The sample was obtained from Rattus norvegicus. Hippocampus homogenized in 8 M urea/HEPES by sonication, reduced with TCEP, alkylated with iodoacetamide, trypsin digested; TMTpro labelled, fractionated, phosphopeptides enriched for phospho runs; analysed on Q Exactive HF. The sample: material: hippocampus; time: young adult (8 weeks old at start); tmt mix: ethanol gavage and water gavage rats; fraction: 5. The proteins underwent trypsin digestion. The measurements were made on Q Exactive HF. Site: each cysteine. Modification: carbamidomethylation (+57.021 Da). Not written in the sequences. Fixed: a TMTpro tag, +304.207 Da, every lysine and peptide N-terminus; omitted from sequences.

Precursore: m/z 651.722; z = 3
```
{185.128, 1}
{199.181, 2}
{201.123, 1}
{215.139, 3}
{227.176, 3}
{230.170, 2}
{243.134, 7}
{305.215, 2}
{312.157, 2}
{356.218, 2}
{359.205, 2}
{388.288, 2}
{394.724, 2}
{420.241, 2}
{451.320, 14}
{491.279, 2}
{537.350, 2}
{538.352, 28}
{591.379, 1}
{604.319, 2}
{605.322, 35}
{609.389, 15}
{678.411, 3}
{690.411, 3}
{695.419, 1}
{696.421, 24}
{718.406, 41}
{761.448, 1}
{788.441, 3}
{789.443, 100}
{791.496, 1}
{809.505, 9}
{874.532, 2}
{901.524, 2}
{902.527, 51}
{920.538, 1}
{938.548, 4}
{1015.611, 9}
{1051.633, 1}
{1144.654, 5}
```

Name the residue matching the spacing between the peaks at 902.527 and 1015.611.
Observed difference: 113.084. Matching residue: leucine or isoleucine (L/I). Residue mass: 113.084.

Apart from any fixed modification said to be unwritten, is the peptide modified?
No, nothing to report.

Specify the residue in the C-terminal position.
Lysine, written K.

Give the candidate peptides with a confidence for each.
{"DANIALLELSASK": "secure, 99%"}

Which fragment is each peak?
internal IA 185.128
internal LL-CO 199.181
internal LS 201.123
internal LE-CO 215.139
internal LL 227.176
internal LE 243.134
tag ion 305.215
internal LLE 356.218
b1 420.241
y1 451.320
b2 491.279
y2 538.352
y3-H2O 591.379
b3 605.322
y3 609.389
y4-H2O 678.411
a4 690.411
y4 696.421
b4 718.406
a5 761.448
b5 789.443
y5-H2O 791.496
y5 809.505
a6 874.532
b6 902.527
y6-H2O 920.538
y6 938.548
b7 1015.611
y7 1051.633
b8 1144.654

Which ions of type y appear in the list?
y1, y2, y3, y4, y5, y6 and y7.

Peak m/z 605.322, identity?
What appears at m/z 605.322 is b3, namely the first 3 residues (DAN), charge 1+.

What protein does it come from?
ERC protein 2 (Erc2, Q8K3M6), residues 867 to 879.

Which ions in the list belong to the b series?
b1, b2, b3, b4, b5, b6, b7 and b8.